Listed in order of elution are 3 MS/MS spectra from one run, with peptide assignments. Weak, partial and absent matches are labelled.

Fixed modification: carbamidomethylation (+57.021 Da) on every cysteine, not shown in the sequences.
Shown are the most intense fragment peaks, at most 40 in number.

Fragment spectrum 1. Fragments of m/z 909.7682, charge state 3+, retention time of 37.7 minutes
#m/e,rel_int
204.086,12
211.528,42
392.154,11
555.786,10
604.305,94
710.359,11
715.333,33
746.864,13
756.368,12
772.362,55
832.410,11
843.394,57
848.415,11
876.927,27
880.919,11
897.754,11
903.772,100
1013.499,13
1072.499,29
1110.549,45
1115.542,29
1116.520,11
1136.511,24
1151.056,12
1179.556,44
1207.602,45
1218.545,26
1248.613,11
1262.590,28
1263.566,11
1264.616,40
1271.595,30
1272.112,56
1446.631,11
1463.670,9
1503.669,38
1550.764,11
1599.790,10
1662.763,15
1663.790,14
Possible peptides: {"QGPSGASGERGPPGPMGPPGLAGPP(ox)GESGR": "35%"}
Fragment ions:
mz,ion
715.333,y(7)
772.362,y(8) +G
843.394,y(9) +A
1013.499,y(11) +GL
1110.549,y(12) +P
555.786,y(12)²⁺
1207.602,y(13) +P
604.305,y(13)²⁺
1264.616,y(14) +G
746.864,y(16)²⁺ +PM
1115.542,y(24)²⁺
1151.056,y(25)²⁺ +A
1179.556,y(26)²⁺ +G
1271.595,y(28)²⁺ +PS
1463.670,b(16)
1262.590,y(28)-H2O²⁺
1218.545,b(14)-NH3
1446.631,b(16)-NH3
1503.669,b(17)-NH3
903.772,precursor-H2O³⁺

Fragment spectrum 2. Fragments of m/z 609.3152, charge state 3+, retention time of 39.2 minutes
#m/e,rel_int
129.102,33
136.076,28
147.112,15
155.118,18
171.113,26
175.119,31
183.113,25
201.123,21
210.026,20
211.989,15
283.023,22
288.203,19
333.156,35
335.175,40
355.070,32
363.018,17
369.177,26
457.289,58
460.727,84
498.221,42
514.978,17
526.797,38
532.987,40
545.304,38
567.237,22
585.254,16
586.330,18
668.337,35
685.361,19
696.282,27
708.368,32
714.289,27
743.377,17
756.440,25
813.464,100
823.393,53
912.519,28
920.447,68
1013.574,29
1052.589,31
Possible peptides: {"(+26)-VGGEESEVTVGGLEPGRK": "90%"}
Calculated mass: 1824.9218 Da
Share of listed intensity explained: 40%
Fragment ions:
mz,ion
147.112,y(1) +K
457.289,y(4) +PGR
586.330,y(5) +E
756.440,y(7) +GL
813.464,y(8) +G
912.519,y(9) +V
1013.574,y(10) +T
183.113,b(2) +(+26)-VG
369.177,b(4) +GE
498.221,b(5) +E
585.254,b(6) +S
714.289,b(7) +E
129.102,y(1)-H2O
567.237,b(6)-H2O
696.282,b(7)-H2O
155.118,a(2)

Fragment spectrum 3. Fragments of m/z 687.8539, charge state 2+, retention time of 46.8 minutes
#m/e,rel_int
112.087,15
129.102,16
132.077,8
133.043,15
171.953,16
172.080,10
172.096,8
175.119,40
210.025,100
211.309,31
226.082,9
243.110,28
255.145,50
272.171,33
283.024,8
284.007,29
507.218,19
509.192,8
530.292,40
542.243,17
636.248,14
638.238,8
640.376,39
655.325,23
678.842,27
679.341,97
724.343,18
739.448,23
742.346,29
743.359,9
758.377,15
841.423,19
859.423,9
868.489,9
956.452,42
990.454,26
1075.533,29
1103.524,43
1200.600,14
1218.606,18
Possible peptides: {"NQLEEVPSALPR plus a sodium ion in place of a proton (+21.982 Da), site not determined": "90%"}
Fragment ions:
mz,ion
175.119,y(1) +R
272.171,y(2) +P
640.376,y(6)
739.448,y(7) +V
868.489,y(8) +E
243.110,b(2) +NQ
507.218,b(4) +LE(na)
636.248,b(5) +E
990.454,b(9)
1103.524,b(10) +L
1200.600,b(11) +P
255.145,y(2)-NH3
226.082,b(2)-NH3
1075.533,a(10)
678.842,precursor-H2O²⁺
679.341,precursor-NH3²⁺
112.087,imm(R-NH3)

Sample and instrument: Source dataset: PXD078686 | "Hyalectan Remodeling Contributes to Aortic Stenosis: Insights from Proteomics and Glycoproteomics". Species of origin: Homo sapiens. The sample: material: aortic valve leaflet; extract: 4 M guanidine hydrochloride extract (core matrisome), deglycosylated. Protease: trypsin. The instrument was Q Exactive HF, and the fragmentation method was HCD.